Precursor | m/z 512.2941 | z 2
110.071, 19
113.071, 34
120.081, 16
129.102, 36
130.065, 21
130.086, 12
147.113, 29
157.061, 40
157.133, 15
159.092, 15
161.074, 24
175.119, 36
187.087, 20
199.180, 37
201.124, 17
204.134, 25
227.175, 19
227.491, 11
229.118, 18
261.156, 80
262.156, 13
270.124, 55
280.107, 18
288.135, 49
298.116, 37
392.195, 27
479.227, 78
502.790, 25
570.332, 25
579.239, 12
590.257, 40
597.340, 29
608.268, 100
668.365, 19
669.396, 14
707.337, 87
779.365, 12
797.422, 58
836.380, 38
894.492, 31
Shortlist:
- IIEAPVPER - confident
PTMs: none
Bonds covered: 4 of 8
Precursor neutral mass: 1022.574 Da
Order not fixed by the main ion series: P5-E8
Identified fragments:
175.119  y1
597.340  y5
668.365  y6
797.422  y7
227.175  b2
199.180  a2
Looks chimeric with: EWVESMGGK (2+, m/z 511.73): y1 147.113, y2 204.134, y3 261.156, y4 392.195, y5 479.227, y6 608.268, y7 707.337

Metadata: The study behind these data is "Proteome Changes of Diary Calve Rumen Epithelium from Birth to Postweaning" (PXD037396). Material from Bos taurus was analysed. Recorded for this sample: strain: Holstein; material: rumen epithelium. Digest: trypsin. The measurements used Q Exactive HF as the mass spectrometer and HCD for fragmentation.